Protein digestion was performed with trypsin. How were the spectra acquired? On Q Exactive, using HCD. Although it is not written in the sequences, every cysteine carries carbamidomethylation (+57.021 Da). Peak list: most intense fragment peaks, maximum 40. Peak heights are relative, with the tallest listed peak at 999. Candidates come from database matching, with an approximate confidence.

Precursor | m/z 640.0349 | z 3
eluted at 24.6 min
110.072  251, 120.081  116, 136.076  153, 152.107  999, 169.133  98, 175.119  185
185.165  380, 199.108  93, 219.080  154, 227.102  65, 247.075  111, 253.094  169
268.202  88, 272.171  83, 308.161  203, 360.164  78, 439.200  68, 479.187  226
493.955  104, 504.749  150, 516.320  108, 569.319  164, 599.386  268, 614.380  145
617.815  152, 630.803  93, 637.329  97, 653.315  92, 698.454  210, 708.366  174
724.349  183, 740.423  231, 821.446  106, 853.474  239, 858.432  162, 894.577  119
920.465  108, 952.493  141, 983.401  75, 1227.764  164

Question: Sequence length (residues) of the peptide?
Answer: Peptide length = 16 residues.

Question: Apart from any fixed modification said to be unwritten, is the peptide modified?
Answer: Yes (crotonylation on K10).

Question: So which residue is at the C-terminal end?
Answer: Arginine (R)

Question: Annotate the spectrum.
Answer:
175.119 y1
272.171 y2
599.386 y5
698.454 y6
894.577 y7
516.320 y8²⁺
1227.764 y10
614.380 y10²⁺
740.423 y12²⁺
853.474 y14²⁺
569.319 y14³⁺
185.165 a2
479.187 internal PEHD
110.072 immonium H

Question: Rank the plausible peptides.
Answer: LVPEHDPVHK[Crotonyl]VTIIPR, probability 99%